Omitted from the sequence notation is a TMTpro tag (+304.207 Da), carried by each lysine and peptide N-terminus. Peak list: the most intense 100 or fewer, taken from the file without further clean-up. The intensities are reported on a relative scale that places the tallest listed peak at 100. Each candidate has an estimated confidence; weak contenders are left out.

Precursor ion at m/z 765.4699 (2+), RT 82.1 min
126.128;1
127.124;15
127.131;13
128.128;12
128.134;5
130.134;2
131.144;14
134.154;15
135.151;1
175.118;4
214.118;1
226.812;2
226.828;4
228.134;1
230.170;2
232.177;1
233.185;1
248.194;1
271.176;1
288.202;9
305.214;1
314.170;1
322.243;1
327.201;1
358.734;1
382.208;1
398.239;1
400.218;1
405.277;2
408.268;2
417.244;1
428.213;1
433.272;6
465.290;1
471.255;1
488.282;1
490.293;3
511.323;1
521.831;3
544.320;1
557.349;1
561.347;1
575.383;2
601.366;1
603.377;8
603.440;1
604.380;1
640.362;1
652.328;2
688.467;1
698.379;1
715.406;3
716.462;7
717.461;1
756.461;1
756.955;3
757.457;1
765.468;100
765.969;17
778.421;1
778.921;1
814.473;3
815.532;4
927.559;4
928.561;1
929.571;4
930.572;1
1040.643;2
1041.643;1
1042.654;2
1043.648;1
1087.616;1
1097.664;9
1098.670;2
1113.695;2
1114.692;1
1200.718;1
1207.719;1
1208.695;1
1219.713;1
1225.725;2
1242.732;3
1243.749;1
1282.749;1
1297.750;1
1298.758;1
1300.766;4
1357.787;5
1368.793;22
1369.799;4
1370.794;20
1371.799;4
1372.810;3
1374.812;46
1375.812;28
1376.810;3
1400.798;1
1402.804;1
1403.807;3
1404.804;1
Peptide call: QGIIVNLAELR
Match probability: 99%
Not ruled out: none
Mods: only the fixed ones
Monoisotopic mass: 1528.9262 Da
Precursor mass error: -0.6 ppm
Explained intensity: 63%
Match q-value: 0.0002
Residues whose order the peaks leave open: none
Fragment ions:
765.468: precursor++
765.969: precursor++ isotope
127.124: tag reporter
134.154: tag reporter
131.144: tag reporter
127.131: tag reporter
128.128: tag reporter
288.202: y2
1097.664: y10
603.377: b3
716.462: b4
433.272: b1
128.134: tag reporter
929.571: b6
927.559: y8
175.118: y1
815.532: b5
490.293: b2
814.473: y7
756.955: precursor-NH3++
1242.732: b9
715.406: y6
575.383: a3
1098.670: y10 isotope
1113.695: b8
1042.654: b7
1040.643: y9
405.277: a1
130.134: tag reporter
305.214: whole tag
698.379: y6-NH3
271.176: y2-NH3
488.282: y4
601.366: y5
756.461: precursor-H2O++
327.201: internal IVN
930.572: b6 isotope
135.151: tag reporter
126.128: tag reporter
400.218: y3-NH3
928.561: y8 isotope
417.244: y3
428.213: internal NLAE
604.380: b3 isotope
688.467: a4
214.118: internal VN
471.255: y4-NH3
1041.643: y9 isotope
757.457: precursor-NH3++ isotope
228.134: internal NL
314.170: internal LAE
717.461: b4 isotope
398.239: internal VNLA
1043.648: b7 isotope
1114.692: b8 isotope

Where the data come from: Protease used: trypsin. Data acquired on Orbitrap Fusion Lumos.